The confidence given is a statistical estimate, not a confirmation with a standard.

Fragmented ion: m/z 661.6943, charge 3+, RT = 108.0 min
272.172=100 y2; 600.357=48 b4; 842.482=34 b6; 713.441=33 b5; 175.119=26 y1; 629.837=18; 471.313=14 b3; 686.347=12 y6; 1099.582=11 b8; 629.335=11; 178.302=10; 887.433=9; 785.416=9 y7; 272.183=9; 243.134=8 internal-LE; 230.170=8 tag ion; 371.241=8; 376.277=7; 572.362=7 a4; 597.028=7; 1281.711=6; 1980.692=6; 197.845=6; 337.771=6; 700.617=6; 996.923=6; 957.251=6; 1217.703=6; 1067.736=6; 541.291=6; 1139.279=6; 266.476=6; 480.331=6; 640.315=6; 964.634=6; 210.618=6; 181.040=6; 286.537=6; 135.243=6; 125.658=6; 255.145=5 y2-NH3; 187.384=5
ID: (+229.16)-AGLELEQEVVGLEDPR (confidence 99%)
Elemental formula: C83[13C]4H144N21[15N]O30
Calculated mass: 1982.0523 Da
Precursor error: +4.4 ppm
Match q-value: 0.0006
Source protein: Nestin (Nes, Q6P5H2)
Position in protein: 1354-1369
Precursor neutral mass: 1982.061 Da
Stretches of unproven order: A1-L3, Q7-E8, G11-D14

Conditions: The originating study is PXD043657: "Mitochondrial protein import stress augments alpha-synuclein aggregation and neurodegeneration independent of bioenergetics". Organism: Mus musculus. Sample details: material: spinal cord, Triton X-100 insoluble fraction; extract: 0.5% Triton X-100 insoluble fraction. Digestion enzyme: trypsin. What were the spectra measured on? Orbitrap Fusion Lumos.